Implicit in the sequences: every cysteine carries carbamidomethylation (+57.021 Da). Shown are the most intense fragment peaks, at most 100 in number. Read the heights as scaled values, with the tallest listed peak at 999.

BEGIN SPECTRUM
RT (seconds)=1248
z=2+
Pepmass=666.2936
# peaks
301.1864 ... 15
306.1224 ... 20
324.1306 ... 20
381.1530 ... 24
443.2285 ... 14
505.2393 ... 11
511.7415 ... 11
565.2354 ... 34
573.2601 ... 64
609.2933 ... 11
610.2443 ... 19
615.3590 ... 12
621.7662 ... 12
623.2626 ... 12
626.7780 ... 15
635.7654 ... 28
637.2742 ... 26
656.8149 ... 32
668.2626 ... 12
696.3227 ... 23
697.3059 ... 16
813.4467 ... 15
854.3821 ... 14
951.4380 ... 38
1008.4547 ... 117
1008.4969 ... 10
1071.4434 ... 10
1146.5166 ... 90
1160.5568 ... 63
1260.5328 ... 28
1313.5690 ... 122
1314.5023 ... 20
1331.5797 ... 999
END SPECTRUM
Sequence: ADHGPSAN[Deamidated]GMAFR
Confidence in the match: 0.75
Runners-up: something else - 0.25
Observed mass: 1330.573 Da
Peaks accounted for: 1331.5797 p; 1008.4547 y10; 573.2601 y11++; 951.4380 y9; 565.2354 b6; 1260.5328 y12; 381.1530 b4; 306.1224 b3-H2O; 324.1306 b3; 854.3821 y8; 621.7662 y12-H2O++

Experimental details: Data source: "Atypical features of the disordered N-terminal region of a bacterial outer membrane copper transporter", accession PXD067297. Organism of origin: Caulobacter vibrioides NA1000. The sample: strain: NA1000; medium: PYE. Protease for the digest: trypsin. Spectra from timsTOF Pro.